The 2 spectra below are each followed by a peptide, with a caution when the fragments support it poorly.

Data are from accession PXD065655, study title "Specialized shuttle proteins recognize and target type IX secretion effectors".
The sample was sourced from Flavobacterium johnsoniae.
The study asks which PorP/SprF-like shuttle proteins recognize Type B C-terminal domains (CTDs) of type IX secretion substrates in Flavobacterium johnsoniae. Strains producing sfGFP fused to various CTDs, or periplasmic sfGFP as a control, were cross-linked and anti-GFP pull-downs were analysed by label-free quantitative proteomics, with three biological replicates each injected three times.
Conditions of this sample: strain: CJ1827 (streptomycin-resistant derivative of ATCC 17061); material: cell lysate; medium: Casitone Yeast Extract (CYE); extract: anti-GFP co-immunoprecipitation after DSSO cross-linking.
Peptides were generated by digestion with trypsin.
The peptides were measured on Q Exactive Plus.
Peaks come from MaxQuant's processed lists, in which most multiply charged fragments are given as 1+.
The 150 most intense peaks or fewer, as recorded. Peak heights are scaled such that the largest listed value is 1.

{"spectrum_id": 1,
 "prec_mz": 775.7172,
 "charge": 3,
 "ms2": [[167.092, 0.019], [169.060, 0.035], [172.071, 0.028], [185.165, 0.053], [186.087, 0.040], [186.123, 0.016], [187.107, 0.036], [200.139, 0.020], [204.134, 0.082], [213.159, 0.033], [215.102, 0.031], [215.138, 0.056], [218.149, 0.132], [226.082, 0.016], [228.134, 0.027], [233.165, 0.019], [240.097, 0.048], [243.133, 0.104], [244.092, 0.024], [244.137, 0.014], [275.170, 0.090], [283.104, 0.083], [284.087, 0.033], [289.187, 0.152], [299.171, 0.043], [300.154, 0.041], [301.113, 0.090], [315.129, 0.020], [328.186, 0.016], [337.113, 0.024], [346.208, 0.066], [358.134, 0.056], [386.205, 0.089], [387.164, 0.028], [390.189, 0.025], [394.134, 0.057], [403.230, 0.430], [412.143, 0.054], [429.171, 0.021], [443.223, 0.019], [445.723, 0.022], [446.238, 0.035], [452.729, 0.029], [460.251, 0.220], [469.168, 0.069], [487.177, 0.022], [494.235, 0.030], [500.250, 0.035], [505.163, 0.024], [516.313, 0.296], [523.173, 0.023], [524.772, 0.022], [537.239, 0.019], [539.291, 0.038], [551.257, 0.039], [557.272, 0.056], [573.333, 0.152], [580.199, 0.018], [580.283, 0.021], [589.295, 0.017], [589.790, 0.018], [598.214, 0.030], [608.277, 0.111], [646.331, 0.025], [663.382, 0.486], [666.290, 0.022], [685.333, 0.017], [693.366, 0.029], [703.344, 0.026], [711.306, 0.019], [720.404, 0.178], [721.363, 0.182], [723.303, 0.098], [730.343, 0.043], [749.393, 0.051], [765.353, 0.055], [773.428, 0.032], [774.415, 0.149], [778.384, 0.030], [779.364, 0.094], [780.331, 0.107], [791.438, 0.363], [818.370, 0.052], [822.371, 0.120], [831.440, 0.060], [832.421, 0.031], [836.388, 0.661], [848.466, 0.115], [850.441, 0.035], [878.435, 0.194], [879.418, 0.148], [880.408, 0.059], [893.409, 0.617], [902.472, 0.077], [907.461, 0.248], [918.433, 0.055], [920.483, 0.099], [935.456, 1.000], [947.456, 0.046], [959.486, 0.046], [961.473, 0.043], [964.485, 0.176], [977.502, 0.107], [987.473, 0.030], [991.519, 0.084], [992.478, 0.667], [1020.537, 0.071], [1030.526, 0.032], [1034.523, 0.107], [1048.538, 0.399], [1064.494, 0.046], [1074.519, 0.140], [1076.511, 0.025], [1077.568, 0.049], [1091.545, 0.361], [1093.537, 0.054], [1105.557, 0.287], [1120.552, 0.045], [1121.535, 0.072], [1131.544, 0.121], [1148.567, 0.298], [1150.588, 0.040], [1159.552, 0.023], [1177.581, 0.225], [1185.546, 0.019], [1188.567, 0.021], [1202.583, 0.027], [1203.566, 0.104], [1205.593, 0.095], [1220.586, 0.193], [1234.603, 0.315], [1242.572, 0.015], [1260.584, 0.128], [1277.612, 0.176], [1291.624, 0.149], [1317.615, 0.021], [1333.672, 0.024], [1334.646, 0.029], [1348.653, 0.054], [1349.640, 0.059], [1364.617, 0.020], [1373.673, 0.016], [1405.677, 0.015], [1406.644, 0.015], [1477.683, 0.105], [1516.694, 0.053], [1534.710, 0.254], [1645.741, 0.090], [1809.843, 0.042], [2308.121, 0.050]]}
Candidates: no confident match

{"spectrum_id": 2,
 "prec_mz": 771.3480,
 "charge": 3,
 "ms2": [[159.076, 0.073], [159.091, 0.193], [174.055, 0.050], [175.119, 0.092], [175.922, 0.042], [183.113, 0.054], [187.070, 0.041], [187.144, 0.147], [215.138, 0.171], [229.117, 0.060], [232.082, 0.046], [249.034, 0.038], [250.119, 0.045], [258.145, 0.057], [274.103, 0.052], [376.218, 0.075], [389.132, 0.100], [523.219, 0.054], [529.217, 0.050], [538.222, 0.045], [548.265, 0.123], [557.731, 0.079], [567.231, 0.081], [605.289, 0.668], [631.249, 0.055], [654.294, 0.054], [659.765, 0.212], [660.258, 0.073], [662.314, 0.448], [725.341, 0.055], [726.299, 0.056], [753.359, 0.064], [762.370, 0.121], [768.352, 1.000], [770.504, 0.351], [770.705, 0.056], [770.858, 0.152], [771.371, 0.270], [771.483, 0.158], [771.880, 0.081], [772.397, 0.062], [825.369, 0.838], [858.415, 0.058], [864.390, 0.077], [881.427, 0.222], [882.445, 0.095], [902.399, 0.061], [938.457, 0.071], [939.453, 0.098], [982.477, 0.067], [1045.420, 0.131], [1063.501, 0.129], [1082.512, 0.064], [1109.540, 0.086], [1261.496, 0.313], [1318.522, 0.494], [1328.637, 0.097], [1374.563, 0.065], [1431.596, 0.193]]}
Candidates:
1. LDHSEGSFD(+57.02)SADLIYGGDTQK, 0.45
2. LDH(+57.02)SEGSFDSADLIYGGDTQK, 0.15
3. LDHSE(+57.02)GSFDSADLIYGGDTQK, 0.05
These differ only in where the modification sits.
Fragment annotation under the best match: 376.218 (y3+), 548.265 (y5+), 605.289 (y6+), 768.352 (y7+), 881.427 (y8+), 1109.540 (y10+), 229.117 (b2+), 726.299 (b7+), 1045.420 (b9+), 523.219 (b9++), 1318.522 (b12+), 659.765 (b12++), 1431.596 (b13+), 258.145 (y2-NH3+), 557.731 (b10-H2O++), 902.399 (b17-H2O++), 159.076 (internal SA), 187.070 (internal EG), 274.103 (internal SEG), 660.258 (b12++ isotope), 882.445 (y8+ isotope)